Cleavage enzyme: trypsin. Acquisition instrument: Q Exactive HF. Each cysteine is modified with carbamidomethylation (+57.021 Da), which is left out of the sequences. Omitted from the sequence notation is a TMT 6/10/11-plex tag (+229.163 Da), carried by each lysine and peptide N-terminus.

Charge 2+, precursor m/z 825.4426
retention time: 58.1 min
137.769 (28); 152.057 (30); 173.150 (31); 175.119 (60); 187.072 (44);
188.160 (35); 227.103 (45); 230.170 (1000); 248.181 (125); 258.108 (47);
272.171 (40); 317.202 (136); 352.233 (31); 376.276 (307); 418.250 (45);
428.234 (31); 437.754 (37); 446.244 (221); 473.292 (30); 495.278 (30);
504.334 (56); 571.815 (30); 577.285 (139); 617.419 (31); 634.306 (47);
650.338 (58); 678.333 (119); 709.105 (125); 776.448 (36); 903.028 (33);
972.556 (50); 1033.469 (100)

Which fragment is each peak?
y1 +K (376.28), y2 +Q (504.33), y3 +L (617.42), y6 +PEE (972.56), b1 +S (317.20), b2 +E (446.24), b3 +M (577.29), b4 +T (678.33), b7 +PEE (1033.47), b2-H2O (428.23), a2 (418.25), a4 (650.34), intact tag (230.17)

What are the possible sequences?
1. SEMTPEELQK (very high)

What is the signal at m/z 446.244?
mz=446.244; ion=b2; description=the first 2 residues (SE), charge 1+

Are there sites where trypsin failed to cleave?
Zero missed sites.